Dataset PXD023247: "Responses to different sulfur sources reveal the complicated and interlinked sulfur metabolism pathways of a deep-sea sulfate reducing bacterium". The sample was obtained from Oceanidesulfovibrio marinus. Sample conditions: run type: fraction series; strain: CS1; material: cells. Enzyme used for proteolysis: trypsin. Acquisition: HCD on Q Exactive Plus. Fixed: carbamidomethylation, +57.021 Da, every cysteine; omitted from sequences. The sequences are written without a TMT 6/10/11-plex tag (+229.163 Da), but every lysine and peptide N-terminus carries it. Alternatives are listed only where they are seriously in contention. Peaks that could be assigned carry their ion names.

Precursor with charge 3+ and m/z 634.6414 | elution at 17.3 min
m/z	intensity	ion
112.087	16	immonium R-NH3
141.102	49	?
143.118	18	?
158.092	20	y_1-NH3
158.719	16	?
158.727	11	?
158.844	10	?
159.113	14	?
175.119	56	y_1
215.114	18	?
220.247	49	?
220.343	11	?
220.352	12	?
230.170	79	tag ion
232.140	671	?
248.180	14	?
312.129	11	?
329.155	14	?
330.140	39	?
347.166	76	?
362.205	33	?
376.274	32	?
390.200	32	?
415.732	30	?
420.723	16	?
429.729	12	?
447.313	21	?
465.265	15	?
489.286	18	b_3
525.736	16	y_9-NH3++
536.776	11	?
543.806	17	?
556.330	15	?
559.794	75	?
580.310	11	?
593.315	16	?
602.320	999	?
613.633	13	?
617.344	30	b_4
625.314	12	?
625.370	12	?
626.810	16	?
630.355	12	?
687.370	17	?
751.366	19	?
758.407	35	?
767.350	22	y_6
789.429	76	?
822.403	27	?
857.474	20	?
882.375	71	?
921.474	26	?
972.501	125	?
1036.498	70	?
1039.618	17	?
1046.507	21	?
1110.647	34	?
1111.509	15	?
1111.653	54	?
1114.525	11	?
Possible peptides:
- SATQAM[Oxidation]SVNGCEFVR 90%
PTMs: oxidation on M6 | Calculated mass: 1900.8974 Da | Mass error: +2.6 ppm | Share of listed intensity explained: 8% | Observed mass: 1900.902 Da | Stretches of unproven order: S1-T3, A5-N9, G10-V14